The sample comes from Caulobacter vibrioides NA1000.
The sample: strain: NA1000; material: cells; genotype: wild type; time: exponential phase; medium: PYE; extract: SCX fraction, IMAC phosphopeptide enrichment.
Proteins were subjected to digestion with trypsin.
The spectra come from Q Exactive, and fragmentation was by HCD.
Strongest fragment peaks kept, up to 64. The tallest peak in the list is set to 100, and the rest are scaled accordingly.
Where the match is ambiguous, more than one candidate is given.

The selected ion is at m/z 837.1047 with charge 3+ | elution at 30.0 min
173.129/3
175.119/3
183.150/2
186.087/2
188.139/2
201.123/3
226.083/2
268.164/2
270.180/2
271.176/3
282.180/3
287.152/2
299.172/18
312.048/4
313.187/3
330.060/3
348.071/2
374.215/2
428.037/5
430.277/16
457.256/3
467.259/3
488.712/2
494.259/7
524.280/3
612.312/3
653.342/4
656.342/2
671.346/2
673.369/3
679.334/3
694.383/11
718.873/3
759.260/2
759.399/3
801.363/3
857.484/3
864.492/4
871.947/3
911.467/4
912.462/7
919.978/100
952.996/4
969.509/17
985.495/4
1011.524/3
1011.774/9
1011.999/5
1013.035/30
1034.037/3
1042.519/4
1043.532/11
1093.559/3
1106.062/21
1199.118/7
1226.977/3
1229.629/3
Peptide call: LGQWSVPGGRLEWGEALQDAALR 90%
PTMs: none
Calculated monoisotopic mass: 2508.2874 Da
Explained intensity: 63%
Bonds covered: 10 of 22
Protein: ADP-ribose pyrophosphatase, nudix family (CCNA_03493, A0A0H3CCE5)
Location: 29-51
Observed mass: 2508.292 Da
Residues whose order the peaks leave open: L1-Q3, P7-E12, G14-E15, A16-L17, Q18-D19, A20-L22
Identified fragments: y1 (175.119) | internal-GQ (186.087) | a3 (271.176) | b3 (299.172) | internal-ALQ (313.187) | y4 (430.277) | b6-18 (653.342) | y6-17 (656.342) | b6 (671.346) | y6 (673.369) | y8 (857.484) | y17-17^2 (911.467) | y17^2 (919.978) | y18^2 (969.509) | y19^2 (1013.035) | y10 (1043.532) | y20^2 (1106.062) | y11 (1229.629)